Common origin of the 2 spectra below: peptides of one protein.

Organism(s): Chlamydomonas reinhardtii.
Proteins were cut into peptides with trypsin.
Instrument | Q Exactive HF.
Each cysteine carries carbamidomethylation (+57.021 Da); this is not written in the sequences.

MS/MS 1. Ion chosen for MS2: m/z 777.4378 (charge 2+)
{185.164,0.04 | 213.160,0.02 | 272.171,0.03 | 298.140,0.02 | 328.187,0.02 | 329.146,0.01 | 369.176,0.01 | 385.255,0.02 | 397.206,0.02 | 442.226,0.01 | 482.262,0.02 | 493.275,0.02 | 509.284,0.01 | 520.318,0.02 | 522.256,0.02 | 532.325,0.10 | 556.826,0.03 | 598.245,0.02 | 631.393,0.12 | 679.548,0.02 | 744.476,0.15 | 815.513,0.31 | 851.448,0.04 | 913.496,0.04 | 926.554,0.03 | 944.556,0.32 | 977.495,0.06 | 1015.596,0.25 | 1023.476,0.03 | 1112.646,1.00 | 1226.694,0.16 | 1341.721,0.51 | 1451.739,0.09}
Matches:
1) LVDNPAEALVFLPR	secure
Peak assignments: 1112.65 = y10+, 1341.72 = y12+, 944.56 = y8+, 815.51 = y7+, 1015.60 = y9+, 1226.69 = y11+, 744.48 = y6+, 631.39 = y5+, 532.33 = y4+, 185.16 = a2+, 926.55 = y8-H2O+, 272.17 = y2+, 556.83 = y10++, 328.19 = b3+, 385.26 = y3+, 213.16 = b2+, 522.26 = b5-NH3+, 298.14 = internal-PAE, 482.26 = internal-PAEAL, 369.18 = internal-PAEA, 442.23 = b4+, 329.15 = internal-VDN

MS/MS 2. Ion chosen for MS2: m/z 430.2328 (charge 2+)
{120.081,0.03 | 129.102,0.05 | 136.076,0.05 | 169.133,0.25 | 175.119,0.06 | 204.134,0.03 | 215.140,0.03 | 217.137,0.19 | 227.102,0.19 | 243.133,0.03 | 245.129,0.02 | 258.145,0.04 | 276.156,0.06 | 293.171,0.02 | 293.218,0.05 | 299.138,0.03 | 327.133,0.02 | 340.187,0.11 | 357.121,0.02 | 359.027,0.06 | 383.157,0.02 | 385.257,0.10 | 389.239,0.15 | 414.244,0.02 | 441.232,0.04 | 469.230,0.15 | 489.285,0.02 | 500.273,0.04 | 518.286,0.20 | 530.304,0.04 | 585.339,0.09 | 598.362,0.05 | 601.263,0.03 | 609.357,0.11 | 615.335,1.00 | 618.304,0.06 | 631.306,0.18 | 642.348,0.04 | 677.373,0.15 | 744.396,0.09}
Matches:
1) LMPEIEK	probable
Peak assignments: 615.34 = y5+, 518.29 = y4+, 227.10 = internal-PE, 217.14 = a2+, 389.24 = y3+, 469.23 = internal-PEIE, 340.19 = internal-PEI, 276.16 = y2+, 129.10 = y1-H2O+, 258.15 = y2-H2O+, 500.27 = y4-H2O+, 215.14 = internal-EI-CO, 243.13 = internal-EI, 245.13 = b2+

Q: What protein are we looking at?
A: Elongation factor 3 (CHLRE_04g222700v5, A8ISZ1).

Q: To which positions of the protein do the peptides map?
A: LVDNPAEALVFLPR (288-301), LMPEIEK (302-308).

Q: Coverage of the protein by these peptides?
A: Together they cover 21 out of 1053 residues (2%).